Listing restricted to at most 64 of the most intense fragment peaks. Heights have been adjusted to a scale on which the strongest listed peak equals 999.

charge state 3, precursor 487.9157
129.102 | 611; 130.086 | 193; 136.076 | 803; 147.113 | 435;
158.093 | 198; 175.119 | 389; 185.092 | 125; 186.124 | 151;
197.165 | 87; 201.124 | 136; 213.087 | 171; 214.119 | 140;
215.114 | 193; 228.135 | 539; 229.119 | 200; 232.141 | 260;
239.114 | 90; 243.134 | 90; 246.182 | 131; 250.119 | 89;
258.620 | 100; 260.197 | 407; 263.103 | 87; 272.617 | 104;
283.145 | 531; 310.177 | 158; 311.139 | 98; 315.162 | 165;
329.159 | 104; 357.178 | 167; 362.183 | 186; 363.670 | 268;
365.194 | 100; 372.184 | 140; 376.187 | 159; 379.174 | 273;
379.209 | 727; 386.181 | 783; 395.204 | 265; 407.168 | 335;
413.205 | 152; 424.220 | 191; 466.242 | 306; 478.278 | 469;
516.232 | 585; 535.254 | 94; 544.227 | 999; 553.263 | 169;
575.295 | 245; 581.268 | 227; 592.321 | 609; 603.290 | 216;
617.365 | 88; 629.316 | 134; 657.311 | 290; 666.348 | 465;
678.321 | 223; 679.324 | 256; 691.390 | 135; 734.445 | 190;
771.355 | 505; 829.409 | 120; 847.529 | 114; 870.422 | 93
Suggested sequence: (pyro)-QTGHHLNVNVFGR
Certainty: very high
PTMs: cyclisation to pyroglutamate on the N-terminus; Molecular formula: C64H96N22O18; Calculated mass: 1460.7273 Da; Error: -1.4 ppm; Intensity explained: 52%; Protein: Formate acetyltransferase (pflB, D5RDZ7); Protein positions: 684-696; Species: Fusobacterium nucleatum; Residues whose order the peaks leave open: Q1-T2, G3-H4
Assignments:
- y1-NH3, 158.09
- y1, 175.12
- a2, 185.09
- int NV-CO, 186.12
- b2, 213.09
- int NV, 214.12
- y2-NH3, 215.11
- int LN, 228.14
- y2, 232.14
- b5²⁺, 272.62
- b6²⁺, 329.16
- y3-NH3, 362.18
- int HLN, 365.19
- a4, 379.17
- y3, 379.21
- b7²⁺, 386.18
- b4, 407.17
- y4, 478.28
- a5, 516.23
- b5, 544.23
- y5-NH3, 575.30
- y5, 592.32
- a6, 629.32
- b6, 657.31
- y6, 691.39
- b7, 771.36
- b8, 870.42

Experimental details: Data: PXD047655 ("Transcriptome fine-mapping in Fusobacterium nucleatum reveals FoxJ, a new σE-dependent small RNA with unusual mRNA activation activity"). Derived from Fusobacterium nucleatum subsp. nucleatum ATCC 23726. Sample details: strain: ATCC 23726; material: cells; genome: NZ_CP028109.1. enzyme=trypsin. Mass spectrometer: Orbitrap Fusion. Fragmentation method: HCD.